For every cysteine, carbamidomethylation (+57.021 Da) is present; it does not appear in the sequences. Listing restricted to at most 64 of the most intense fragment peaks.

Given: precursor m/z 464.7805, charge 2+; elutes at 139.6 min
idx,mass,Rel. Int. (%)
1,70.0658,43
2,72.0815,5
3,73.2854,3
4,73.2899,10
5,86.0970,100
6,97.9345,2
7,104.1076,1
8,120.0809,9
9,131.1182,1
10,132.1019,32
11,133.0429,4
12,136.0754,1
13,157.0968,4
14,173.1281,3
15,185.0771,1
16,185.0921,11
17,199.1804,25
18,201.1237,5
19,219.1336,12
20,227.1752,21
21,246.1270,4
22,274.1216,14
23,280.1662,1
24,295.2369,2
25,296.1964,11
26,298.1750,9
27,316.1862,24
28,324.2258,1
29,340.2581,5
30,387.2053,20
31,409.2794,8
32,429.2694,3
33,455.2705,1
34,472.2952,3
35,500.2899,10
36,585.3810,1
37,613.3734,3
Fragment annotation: y1 +L (132.1019); y2 +S (219.1336); y3 +P (316.1862); y4 +L (429.2694); b2 +LL (227.1752); b3 +L (340.2581); b4 +C (500.2899); b5 +L (613.3734); y2-H2O (201.1237); y3-H2O (298.1750); a2 (199.1804); a4 (472.2952); a5 (585.3810); PS-CO internal (157.0968); PS internal (185.0921); LC-CO internal (246.1270); LC internal (274.1216); LLC internal (387.2053); P immonium (70.0658); L/I immonium (86.0970); C(cam) immonium (133.0429)
Peptide call: LLLCLPSL (99%)
Modifications: only the fixed ones
Formula: C43H77N9O11S
Calculated monoisotopic mass: 927.5463 Da
Mass error: +0.1 ppm
Intensity explained: 85%
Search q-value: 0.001
Source protein: Uncharacterized protein (NEMVEDRAFT_v1g108851, A7S8G8)
Protein positions: 319-326
Observed mass: 927.546 Da
Cleavage: one end was not made by the enzyme
Order not fixed by the main ion series: none

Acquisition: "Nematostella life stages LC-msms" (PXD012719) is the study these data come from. The sample analysed here came from Nematostella vectensis. Proteins were proteolysed with trypsin. The spectra come from Q Exactive, and fragmentation was by HCD.